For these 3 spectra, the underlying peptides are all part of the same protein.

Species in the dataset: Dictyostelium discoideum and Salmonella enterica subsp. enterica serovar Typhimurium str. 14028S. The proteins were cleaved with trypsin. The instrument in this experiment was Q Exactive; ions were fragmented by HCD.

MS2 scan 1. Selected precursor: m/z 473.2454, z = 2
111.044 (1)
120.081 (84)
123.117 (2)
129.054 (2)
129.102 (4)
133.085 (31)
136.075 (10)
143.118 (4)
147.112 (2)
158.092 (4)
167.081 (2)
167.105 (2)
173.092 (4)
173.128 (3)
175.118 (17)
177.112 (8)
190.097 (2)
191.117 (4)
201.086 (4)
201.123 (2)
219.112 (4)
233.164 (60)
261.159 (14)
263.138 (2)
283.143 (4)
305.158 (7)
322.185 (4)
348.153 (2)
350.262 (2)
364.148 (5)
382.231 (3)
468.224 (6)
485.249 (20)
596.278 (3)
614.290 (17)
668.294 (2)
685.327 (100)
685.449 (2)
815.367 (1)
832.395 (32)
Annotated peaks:
* 120.08 = imm. F
* 136.08 = imm. Y
* 158.09 = y1-NH3
* 173.09 = int. AE-CO
* 175.12 = y1
* 191.12 = int. FA-CO
* 201.09 = int. AE
* 219.11 = int. FA
* 233.16 = a2
* 261.16 = b2
* 305.16 = y2-NH3
* 322.19 = y2
* 348.15 = int. FAE
* 364.15 = int. AEY
* 468.22 = y3-NH3
* 485.25 = y3
* 596.28 = y4-H2O
* 614.29 = y4
* 668.29 = y5-NH3
* 685.33 = y5
* 815.37 = y6-NH3
* 832.40 = y6
Match: LFAEYFR
Confidence: secure

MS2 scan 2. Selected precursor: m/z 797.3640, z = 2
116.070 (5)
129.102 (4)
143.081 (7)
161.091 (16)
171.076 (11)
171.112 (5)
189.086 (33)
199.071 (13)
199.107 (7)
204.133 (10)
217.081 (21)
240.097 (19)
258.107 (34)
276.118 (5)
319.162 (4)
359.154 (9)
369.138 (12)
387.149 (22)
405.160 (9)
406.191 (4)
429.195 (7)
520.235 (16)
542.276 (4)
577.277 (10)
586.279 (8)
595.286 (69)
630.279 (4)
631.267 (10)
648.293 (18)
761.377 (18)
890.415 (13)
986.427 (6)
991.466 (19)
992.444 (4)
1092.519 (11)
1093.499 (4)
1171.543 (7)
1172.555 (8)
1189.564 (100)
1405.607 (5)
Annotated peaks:
* 129.10 = y1-H2O
* 161.09 = a2
* 171.08 = b2-H2O
* 171.11 = int. PT-CO
* 189.09 = b2
* 199.07 = int. SE-H2O
* 199.11 = int. PT
* 204.13 = y2
* 217.08 = int. SE
* 258.11 = b3-H2O
* 276.12 = b3
* 319.16 = y3
* 387.15 = b4-H2O
* 405.16 = b4
* 406.19 = y4
* 429.20 = int. EPTT
* 520.24 = y5
* 586.28 = y11-H2O 2+
* 595.29 = y11 2+
* 630.28 = y6-H2O
* 631.27 = y6-NH3
* 648.29 = y6
* 761.38 = y7
* 890.42 = y8
* 991.47 = y9
* 1092.52 = y10
* 1189.56 = y11
Match: STSEPTTEIQNSDGK
Confidence: secure

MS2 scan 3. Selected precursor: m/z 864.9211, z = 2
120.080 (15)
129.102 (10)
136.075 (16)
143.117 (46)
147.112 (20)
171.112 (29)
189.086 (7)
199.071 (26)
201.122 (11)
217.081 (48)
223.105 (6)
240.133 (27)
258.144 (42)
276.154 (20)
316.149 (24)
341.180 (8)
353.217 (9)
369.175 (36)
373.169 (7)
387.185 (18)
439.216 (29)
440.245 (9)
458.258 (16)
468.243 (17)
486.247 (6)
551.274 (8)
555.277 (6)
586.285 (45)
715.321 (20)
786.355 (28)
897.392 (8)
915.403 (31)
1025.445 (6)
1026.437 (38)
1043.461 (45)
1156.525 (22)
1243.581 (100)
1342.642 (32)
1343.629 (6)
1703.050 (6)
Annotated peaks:
* 120.08 = imm. F
* 129.10 = y1-H2O
* 136.08 = imm. Y
* 143.12 = a2
* 147.11 = y1
* 171.11 = b2
* 189.09 = int. SE-CO
* 199.07 = int. SE-H2O
* 201.12 = int. LS
* 217.08 = int. SE
* 240.13 = b3-H2O
* 258.14 = b3
* 276.15 = y2
* 316.15 = int. SEV
* 369.18 = b4-H2O
* 387.19 = b4
* 439.22 = y3
* 458.26 = a5
* 468.24 = b5-H2O
* 486.25 = b5
* 555.28 = b6-H2O
* 586.29 = y4
* 715.32 = y5
* 786.36 = y6
* 897.39 = y7-H2O
* 915.40 = y7
* 1025.45 = y8-H2O
* 1026.44 = y8-NH3
* 1043.46 = y8
* 1243.58 = y10
* 1342.64 = y11
Match: GLSEVSIQEAEFYEK
Confidence: secure

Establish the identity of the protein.
DOCK family protein (docB, Q55BQ8, Dictyostelium discoideum).